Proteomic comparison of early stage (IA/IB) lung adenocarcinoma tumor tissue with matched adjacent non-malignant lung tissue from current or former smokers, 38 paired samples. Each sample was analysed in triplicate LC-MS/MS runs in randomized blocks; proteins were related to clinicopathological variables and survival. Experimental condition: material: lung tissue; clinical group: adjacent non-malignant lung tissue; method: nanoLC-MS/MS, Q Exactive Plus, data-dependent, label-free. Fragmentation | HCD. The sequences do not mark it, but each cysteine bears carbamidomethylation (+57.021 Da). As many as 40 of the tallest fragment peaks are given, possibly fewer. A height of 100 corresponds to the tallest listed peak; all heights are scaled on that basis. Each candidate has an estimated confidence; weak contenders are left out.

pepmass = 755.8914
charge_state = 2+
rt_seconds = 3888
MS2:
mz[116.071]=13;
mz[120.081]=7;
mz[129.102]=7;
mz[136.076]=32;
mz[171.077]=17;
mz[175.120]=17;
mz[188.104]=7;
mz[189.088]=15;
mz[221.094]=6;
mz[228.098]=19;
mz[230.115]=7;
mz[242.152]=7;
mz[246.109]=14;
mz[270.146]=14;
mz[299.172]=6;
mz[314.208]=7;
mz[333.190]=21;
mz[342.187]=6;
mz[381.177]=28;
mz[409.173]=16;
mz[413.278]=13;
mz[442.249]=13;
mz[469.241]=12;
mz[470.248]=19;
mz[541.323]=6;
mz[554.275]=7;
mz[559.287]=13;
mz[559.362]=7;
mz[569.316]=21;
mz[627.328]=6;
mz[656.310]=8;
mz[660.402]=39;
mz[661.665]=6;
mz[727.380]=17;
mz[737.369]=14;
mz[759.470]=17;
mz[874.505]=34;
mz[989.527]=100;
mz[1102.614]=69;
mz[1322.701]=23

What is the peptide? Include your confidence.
{"STGYIDN(+0.98)VTLISAR": 0.99}

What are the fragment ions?
y9 (989.53), y10 (1102.61), y6 (660.40), y8 (874.51), Y immonium (136.08), a4 (381.18), y12 (1322.70), y3 (333.19), b3-H2O (228.10), y7 (759.47), b2-H2O (171.08), y1 (175.12), b4 (409.17), b2 (189.09), b3 (246.11), y5 (559.36), int. VTL (314.21), int. GY (221.09)